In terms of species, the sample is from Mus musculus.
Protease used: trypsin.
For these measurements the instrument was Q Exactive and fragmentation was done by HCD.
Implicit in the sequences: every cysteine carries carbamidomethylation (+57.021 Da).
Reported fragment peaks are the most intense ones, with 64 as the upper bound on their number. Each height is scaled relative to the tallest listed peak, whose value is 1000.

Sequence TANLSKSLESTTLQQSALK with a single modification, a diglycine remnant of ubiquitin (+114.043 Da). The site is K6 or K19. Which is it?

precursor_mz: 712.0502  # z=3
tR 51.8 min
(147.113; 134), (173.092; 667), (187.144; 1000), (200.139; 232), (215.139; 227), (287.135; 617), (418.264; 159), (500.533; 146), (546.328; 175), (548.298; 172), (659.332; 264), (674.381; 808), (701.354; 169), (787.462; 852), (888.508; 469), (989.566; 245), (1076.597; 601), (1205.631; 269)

Fits K6, not K19: y6 at 674.381, y7 at 787.462 and y10 at 1076.597. Site: K6. Peptide: TANLSK(+114.04)SLESTTLQQSALK.

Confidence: confident
Annotated peaks: 147.113 -> y1 +K, 418.264 -> y4 +SAL, 546.328 -> y5 +Q, 674.381 -> y6 +Q, 787.462 -> y7 +L, 888.508 -> y8 +T, 989.566 -> y9 +T, 1076.597 -> y10 +S, 1205.631 -> y11 +E, 173.092 -> b2 +TA, 287.135 -> b3 +N, 187.144 -> int(TL-CO), 215.139 -> int(TL)